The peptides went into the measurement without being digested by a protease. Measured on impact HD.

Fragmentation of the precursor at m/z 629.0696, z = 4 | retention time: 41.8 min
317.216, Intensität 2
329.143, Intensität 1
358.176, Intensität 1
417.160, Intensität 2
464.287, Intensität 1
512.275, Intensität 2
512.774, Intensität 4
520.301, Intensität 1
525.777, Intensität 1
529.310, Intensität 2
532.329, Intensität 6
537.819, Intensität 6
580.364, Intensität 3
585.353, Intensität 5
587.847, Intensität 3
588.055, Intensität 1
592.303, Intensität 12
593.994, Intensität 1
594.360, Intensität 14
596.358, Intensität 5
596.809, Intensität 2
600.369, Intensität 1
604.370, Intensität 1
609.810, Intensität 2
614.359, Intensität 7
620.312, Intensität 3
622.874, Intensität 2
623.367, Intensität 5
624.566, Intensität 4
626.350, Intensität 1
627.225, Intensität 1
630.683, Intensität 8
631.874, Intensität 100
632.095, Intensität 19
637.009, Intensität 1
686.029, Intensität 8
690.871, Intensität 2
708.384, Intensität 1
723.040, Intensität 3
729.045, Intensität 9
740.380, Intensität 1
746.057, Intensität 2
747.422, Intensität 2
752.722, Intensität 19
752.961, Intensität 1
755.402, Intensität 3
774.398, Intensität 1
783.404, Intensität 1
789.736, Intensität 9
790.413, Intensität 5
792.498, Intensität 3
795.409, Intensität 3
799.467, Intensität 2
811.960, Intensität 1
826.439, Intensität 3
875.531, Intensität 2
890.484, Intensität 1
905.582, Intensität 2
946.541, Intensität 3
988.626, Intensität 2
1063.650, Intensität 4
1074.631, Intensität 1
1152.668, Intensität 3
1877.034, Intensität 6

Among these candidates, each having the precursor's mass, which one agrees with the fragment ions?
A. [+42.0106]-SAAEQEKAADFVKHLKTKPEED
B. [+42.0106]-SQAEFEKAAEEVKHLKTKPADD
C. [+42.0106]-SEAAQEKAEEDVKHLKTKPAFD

[+42.0106]-SQAEFEKAAEEVKHLKTKPADD (B). b and y ion matches: 1 for A, 15 for B and 1 for C.

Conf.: 99%
Ions assigned: 329.143 b3, 417.160 y4, 512.774 y9^2, 593.994 y16^3, 596.809 y21^4, 624.566 prec-H2O^4, 626.350 y11^2, 637.009 y17^3, 686.029 y18^3, 690.871 y12^2, 729.045 y19^3, 752.722 y20^3, 755.402 y13^2, 774.398 y7, 795.409 y21^3, 826.439 y15^2, 890.484 y16^2